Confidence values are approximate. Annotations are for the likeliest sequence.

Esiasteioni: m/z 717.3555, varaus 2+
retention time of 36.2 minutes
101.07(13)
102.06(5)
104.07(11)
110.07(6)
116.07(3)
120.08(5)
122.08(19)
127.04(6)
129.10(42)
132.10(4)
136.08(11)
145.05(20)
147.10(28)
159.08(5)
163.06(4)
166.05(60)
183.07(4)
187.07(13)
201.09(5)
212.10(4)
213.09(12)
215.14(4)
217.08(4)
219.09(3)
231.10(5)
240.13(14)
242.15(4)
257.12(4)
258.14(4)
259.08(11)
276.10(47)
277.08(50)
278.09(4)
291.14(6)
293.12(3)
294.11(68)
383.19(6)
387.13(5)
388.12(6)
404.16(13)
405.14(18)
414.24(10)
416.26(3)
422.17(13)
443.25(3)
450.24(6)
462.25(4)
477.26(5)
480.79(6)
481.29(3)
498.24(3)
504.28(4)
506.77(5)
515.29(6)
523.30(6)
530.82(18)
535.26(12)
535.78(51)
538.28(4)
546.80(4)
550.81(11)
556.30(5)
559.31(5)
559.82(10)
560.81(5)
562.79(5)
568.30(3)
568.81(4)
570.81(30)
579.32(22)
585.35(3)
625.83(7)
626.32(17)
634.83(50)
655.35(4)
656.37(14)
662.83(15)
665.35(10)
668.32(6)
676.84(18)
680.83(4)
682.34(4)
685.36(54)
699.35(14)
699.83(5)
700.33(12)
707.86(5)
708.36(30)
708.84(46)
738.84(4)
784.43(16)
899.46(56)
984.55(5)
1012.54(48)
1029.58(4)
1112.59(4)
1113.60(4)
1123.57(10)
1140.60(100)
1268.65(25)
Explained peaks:
m/z 101.07: imm. Q
m/z 102.06: imm. E
m/z 166.05: y1
m/z 240.13: b2-H2O
m/z 242.15: internal-LQ
m/z 257.12: internal-QQ
m/z 258.14: b2
m/z 276.10: y2-H2O
m/z 277.08: y2-NH3
m/z 294.11: y2
m/z 404.16: y3-H2O
m/z 405.14: y3-NH3
m/z 414.24: b3
m/z 422.17: y3
m/z 450.24: b7(2+)
m/z 506.77: b8(2+)
m/z 535.26: y4
m/z 570.81: b9(2+)
m/z 625.83: b10-H2O(2+)
m/z 626.32: b10-NH3(2+)
m/z 634.83: b10(2+)
m/z 656.37: b5
m/z 685.36: parent-CH4SO(2+)
m/z 708.36: parent-H2O(2+)
m/z 708.84: parent-NH3(2+)
m/z 784.43: b6
m/z 899.46: b7
m/z 984.55: a8
m/z 1012.54: b8
m/z 1123.57: b9-NH3
m/z 1140.60: b9
m/z 1268.65: b10
Proposed peptide: KERLEQDLQQM(+15.99) [0.99]
Modifications: oxidation on M11
Calculated monoisotopic mass: 1432.6980 Da
Matched intensity: 60%
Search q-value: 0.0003
Source protein: Nucleoprotein TPR (TPR, P12270)
Protein positions: 1283-1293
Order taken from the database: K1-E2, L4-E5

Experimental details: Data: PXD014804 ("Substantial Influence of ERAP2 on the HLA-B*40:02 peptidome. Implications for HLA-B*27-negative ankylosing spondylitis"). Sample from Homo sapiens. Sample details: strain: HMy2.C1R transfected with HLA-B*40:02; material: B lymphoblastoid cells; extract: HLA class I-bound peptides (W6/32 immunoaffinity, acid elution). Sample preparation did not include digestion with a protease. Note that the data were acquired on Q Exactive with HCD fragmentation.